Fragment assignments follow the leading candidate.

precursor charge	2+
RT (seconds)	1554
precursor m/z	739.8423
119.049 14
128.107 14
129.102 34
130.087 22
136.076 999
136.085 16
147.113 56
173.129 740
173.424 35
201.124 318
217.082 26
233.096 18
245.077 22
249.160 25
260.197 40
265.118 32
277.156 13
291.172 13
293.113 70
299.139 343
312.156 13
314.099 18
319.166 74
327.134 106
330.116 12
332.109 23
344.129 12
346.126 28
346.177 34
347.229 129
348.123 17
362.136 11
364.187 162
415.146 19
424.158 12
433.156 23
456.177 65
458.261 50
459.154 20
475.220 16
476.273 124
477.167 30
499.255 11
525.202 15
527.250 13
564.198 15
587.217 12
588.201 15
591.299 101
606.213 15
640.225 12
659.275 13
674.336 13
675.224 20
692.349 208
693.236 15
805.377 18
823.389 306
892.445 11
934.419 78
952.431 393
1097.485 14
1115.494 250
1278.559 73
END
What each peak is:
147.113 y1
260.197 y2
347.229 y3
476.273 y4
591.299 y5
692.349 y6
823.389 y7
952.431 y8
1115.494 y9
1278.559 y10
201.124 b2
364.187 b3
527.250 b4
129.102 y1-H2O
130.087 y1-NH3
458.261 y4-H2O
674.336 y6-H2O
805.377 y7-H2O
934.419 y8-H2O
1097.485 y9-H2O
346.177 b3-H2O
173.129 a2
499.255 a4
217.082 int(TD)
233.096 int(MT)
245.077 int(DE)
249.160 int(LY-CO)
265.118 int(YE-CO)
277.156 int(LY)
293.113 int(YE)
299.139 int(YY-CO)
314.099 int(DES-H2O)
327.134 int(YY)
332.109 int(DES)
344.129 int(EMT-H2O)
346.126 int(TDE)
348.123 int(MTD)
362.136 int(EMT)
424.158 int(YEM)
433.156 int(TDES)
456.177 int(YYE)
477.167 int(EMTD)
525.202 int(YEMT)
587.217 int(YYEM)
136.076 imm. Y
ID: SLYYEMTDESLK
How sure: 99%
Modified residues: none
Elemental formula: C65H99N13O24S
Error: +3.6 ppm
Cleavages seen: 10 of 11
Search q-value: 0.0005
Protein: Elongation factor 2 (LOS1, Q9ASR1)
Location: 76-87
Organism: Arabidopsis thaliana
Residues the ladder does not order: S1-L2

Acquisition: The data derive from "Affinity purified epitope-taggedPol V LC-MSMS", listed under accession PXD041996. Sample organism: Arabidopsis thaliana. Digestion of the proteins employed trypsin. Setup: Q Exactive, HCD.